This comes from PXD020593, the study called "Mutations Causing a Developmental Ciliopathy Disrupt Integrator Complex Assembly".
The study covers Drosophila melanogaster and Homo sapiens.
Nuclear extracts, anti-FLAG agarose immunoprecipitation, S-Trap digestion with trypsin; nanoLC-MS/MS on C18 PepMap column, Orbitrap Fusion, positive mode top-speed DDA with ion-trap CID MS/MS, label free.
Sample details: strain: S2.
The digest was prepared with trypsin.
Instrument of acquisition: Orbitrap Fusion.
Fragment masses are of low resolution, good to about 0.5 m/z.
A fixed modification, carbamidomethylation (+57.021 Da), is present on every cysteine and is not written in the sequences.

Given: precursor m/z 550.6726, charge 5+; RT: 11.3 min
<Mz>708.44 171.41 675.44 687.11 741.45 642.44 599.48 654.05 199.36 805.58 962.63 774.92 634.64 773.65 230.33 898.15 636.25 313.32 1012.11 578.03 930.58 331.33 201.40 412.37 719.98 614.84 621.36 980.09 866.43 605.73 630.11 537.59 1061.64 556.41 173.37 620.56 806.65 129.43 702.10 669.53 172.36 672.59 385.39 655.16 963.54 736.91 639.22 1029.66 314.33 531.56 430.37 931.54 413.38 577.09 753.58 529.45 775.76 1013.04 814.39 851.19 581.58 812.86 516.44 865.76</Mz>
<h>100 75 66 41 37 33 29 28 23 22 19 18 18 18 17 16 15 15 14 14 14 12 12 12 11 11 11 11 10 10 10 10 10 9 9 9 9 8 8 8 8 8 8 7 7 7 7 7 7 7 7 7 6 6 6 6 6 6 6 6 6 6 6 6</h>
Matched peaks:
529.45,b5
537.59,y13^3
620.56,y5
639.22,b12^2
642.44,y16^3
672.59,y11^2
675.44,y17^3
708.44,y18^3
736.91,y12^2
741.45,y19^3
774.92,y20^3
805.58,y13^2
812.86,y21^3
814.39,y7
851.19,y22^3
898.15,y15^2
962.63,y16^2
1012.11,y17^2
1061.64,y18^2
Candidates, best first:
- VVDNTVVVEGKHEEREDGHGM(+15.99)IQR [near certain, 99%]
Modifications: oxidation on M21; Formula: C113H185N37O41S; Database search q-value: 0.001; Species: Drosophila melanogaster; Neutral mass: 2748.327 Da